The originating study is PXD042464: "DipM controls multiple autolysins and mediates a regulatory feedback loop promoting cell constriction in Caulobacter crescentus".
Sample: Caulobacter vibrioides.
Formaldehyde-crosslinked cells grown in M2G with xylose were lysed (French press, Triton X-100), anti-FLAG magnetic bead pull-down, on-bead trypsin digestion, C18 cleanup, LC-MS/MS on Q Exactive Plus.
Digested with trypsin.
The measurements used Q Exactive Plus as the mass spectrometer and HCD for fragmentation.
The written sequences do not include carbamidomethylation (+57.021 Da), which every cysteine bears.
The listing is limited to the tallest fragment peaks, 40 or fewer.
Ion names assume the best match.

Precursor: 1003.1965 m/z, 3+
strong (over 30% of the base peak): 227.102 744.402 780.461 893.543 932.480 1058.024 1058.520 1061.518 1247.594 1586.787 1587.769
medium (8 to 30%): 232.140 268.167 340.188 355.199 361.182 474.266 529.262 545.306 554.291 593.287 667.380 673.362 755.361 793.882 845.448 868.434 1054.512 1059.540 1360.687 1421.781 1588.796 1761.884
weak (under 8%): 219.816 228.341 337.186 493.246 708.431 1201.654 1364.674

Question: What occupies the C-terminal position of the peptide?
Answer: It is arginine (R).

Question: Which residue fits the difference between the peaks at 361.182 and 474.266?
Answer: gap=113.084; residue=leucine or isoleucine (L/I); residue mass=113.084

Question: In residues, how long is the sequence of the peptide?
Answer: Peptide length = 29 residues.

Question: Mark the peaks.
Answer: {"232.140": "y2 +GR", "361.182": "y3 +E", "474.266": "y4 +L", "545.306": "y5 +A", "673.362": "y6 +Q", "337.186": "y6^2", "744.402": "y7 +A", "845.448": "y8 +T", "932.480": "y9 +S", "1061.518": "y10 +E", "1247.594": "y11 +W", "1360.687": "y12 +I", "1586.787": "y14 +PE", "793.882": "y14^2", "1058.024": "y20^2", "554.291": "b6", "667.380": "b7 +I", "780.461": "b8 +L", "893.543": "b9 +I", "1421.781": "b15", "227.102": "internal PE", "268.167": "internal IPG", "340.188": "internal PEI", "355.199": "internal PGLS", "529.262": "internal PGLSSS", "1058.520": "y20^2 isotope"}

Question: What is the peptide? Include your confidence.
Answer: GKGPDVILIPGLSSSPEIWESTAQALEGR
Est. probability: 0.99

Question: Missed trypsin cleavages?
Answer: 1 altogether: after K2.

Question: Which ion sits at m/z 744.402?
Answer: m/z 744.402 = y7; the last 7 residues (AQALEGR), charge 1+.

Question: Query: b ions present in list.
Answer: b6, b7, b8, b9 and b15.

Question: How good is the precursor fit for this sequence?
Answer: The error is +0.5 ppm relative to the theoretical m/z of 1003.1960.